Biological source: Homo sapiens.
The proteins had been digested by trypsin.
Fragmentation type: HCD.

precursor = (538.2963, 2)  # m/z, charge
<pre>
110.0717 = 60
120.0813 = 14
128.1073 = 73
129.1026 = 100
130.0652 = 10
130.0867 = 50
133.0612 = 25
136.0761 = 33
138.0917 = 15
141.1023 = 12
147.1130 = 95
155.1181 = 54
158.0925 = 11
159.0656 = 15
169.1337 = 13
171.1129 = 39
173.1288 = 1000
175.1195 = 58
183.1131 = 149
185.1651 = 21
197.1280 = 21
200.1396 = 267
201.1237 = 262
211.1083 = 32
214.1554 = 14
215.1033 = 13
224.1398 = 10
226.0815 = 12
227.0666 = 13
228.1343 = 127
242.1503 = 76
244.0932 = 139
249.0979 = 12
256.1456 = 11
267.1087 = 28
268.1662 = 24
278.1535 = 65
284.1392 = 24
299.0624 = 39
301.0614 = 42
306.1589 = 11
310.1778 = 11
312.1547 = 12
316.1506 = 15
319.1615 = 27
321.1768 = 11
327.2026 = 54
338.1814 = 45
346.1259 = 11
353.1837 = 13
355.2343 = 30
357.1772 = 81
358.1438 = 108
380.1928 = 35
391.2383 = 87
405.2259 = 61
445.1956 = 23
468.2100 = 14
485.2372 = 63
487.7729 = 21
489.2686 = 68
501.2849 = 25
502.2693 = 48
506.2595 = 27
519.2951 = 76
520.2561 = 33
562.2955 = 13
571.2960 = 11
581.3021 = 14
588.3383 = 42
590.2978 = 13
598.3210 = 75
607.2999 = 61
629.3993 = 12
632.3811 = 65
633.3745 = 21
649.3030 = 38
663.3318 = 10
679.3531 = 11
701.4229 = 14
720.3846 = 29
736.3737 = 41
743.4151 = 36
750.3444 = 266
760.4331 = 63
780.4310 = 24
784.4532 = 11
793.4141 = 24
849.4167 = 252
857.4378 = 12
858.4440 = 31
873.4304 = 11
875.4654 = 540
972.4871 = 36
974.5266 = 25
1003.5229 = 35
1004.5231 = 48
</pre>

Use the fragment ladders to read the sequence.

Precursor at m/z 538.2963 and 2+, hence neutral mass 1074.578 Da.

Start at 19.018 (water plus a proton) and follow the y series from the C-terminus:
y1 147.1130: +128.0952 = K
y2 278.1535: +131.0405 = M
y3 391.2383: +113.0848 = L/I
y4 519.2951: +128.0568 = Q
y5 632.3811: +113.0860 = L/I
y6 760.4331: +128.0520 = Q
y7 875.4654: +115.0323 = D
y8 974.5266: +99.0612 = V
Delta mass, final y ion to intact peptide (MH+): 101.06 = T

We read the b series from the N-terminus, starting from a proton (1.007):
b2 201.1237: +200.1164 = tentatively L/I + S, or T + V, order unknown
b3 316.1506: +115.0269 = D

Peptide match TVDQIQLMK; calc. mass 1074.574 Da. The masses do not tell L from I, so that choice is not read from the ladders.

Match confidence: 99%
Peak assignments: a2 at 173.1288; y7 at 875.4654; b2 at 201.1237; b2-H2O at 183.1131; internal DQ at 244.0932; y1-H2O at 129.1026; y1 at 147.1130; y3 at 391.2383; internal DQI at 357.1772; y4 at 519.2951; internal QI at 242.1503; y5 at 632.3811; y2 at 278.1535; y6 at 760.4331; internal DQIQ at 485.2372; y1-NH3 at 130.0867; y4-NH3 at 502.2693; y6-NH3 at 743.4151; y7-NH3 at 858.4440; internal IQL at 355.2343; y4-H2O at 501.2849; y8 at 974.5266; b7-H2O at 780.4310; y8 2+ at 487.7729; b3 at 316.1506; internal QI-CO at 214.1554; internal VD at 215.1033